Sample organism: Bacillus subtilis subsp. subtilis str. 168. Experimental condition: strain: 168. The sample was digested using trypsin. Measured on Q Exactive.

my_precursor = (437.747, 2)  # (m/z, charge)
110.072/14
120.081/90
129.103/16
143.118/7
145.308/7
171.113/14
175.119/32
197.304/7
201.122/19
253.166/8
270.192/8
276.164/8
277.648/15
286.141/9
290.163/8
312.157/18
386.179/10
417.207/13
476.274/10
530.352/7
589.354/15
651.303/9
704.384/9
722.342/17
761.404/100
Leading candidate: IGDLSELK (likely) / IGDEITVK (unlikely)
The evidence is split between these peptides.
Interpreted peaks (best match): y1-H2O (129.103) | a2 (143.118) | b2 (171.113) | b3 (286.141) | y4 (476.274) | y5 (589.354) | y6 (704.384) | y7 (761.404)